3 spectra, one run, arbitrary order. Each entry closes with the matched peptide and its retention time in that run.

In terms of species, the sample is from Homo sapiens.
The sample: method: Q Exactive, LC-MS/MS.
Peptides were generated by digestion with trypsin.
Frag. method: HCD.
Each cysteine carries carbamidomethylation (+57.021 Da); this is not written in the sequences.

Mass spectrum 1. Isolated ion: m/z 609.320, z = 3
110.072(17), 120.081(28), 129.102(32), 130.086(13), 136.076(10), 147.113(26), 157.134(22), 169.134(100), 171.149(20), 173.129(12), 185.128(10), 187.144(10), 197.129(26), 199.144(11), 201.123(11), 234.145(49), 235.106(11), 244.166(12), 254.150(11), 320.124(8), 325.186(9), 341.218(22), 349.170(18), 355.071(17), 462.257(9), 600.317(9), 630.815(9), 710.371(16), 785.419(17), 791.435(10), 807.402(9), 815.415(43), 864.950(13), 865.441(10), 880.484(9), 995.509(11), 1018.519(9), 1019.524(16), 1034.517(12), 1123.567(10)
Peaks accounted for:
m/z 147.113: y1 +K
m/z 234.145: y2 +S
m/z 349.170: y3 +D
m/z 462.257: y4 +I
m/z 710.371: y6 +TF
m/z 880.484: y8 +GI
m/z 995.509: y9 +D
m/z 1123.567: y10 +Q
m/z 630.815: y11(2+) +H
m/z 815.415: y16(2+)
m/z 864.950: y17(2+) +V
m/z 197.129: b2 +PV
m/z 254.150: b3 +G
m/z 325.186: b4 +A
m/z 129.102: y1-H2O
m/z 130.086: y1-NH3
m/z 600.317: b13-H2O(2+)
m/z 169.134: a2
m/z 157.134: internal AL-CO
m/z 185.128: internal AL
m/z 341.218: internal VGAL
m/z 110.072: imm(H)
m/z 120.081: imm(F)
Putative peptide: PVGALAGHQDGITFIDSK (0.99)
Elution time: 116.5 minutes

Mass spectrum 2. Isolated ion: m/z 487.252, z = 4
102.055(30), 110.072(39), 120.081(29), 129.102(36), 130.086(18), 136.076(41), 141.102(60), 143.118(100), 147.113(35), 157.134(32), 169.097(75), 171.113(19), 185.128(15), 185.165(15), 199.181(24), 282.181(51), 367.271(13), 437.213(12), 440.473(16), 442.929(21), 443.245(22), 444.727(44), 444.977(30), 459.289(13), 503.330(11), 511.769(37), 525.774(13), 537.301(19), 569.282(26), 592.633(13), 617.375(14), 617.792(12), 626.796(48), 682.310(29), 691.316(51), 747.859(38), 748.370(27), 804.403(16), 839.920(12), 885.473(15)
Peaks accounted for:
m/z 147.113: y1 +K
m/z 503.330: y4 +SIR
m/z 617.375: y5 +N
m/z 885.473: y7 +HM
m/z 511.769: y8(2+) +H
m/z 569.282: y9(2+) +D
m/z 626.796: y10(2+) +N(+0.98)
m/z 691.316: y11(2+) +E
m/z 747.859: y12(2+) +I
m/z 804.403: y13(2+) +L
m/z 839.920: y14(2+) +A
m/z 592.633: y15(3+) +P
m/z 444.727: y15(4+)
m/z 171.113: b2 +GI
m/z 129.102: y1-H2O
m/z 130.086: y1-NH3
m/z 617.792: y10-H2O(2+)
m/z 682.310: y11-H2O(2+)
m/z 143.118: a2
m/z 141.102: internal PA-CO
m/z 157.134: internal AL-CO
m/z 169.097: internal PA
m/z 185.128: internal AL
m/z 282.181: internal IPA
m/z 102.055: imm(E)
m/z 110.072: imm(H)
m/z 444.977: y15(4+) isotope
Putative peptide: GIPALIEN(+0.98)DHHMNSIRK (0.99)
Elution time: 92.6 minutes

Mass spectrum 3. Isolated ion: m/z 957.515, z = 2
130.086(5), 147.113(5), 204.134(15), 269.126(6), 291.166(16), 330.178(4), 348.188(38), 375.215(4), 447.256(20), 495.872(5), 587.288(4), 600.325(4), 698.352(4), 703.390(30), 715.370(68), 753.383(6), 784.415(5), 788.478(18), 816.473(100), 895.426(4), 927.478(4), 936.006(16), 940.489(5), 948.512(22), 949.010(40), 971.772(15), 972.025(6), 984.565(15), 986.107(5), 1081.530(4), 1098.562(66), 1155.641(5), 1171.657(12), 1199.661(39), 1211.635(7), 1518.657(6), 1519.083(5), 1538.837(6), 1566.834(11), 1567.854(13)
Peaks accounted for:
m/z 147.113: y1 +K
m/z 204.134: y2 +G
m/z 291.166: y3 +S
m/z 348.188: y4 +G
m/z 447.256: y5 +V
m/z 715.370: y8 +PGN
m/z 1098.562: y12
m/z 1211.635: y13 +L
m/z 375.215: b3 +AFR
m/z 703.390: b7
m/z 816.473: b8 +L
m/z 984.565: b10 +PA
m/z 1199.661: b12 +NT
m/z 600.325: b12(2+)
m/z 1566.834: b16
m/z 130.086: y1-NH3
m/z 330.178: y4-H2O
m/z 698.352: y8-NH3
m/z 1081.530: y12-NH3
m/z 587.288: b6-NH3
m/z 788.478: a8
m/z 1171.657: a12
m/z 1538.837: a16
m/z 948.512: precursor-H2O(2+)
m/z 949.010: precursor-NH3(2+)
m/z 269.126: internal PGN
Putative peptide: AFRGATVLPANTPGNVGSGK (0.99)
Elution time: 88.1 minutes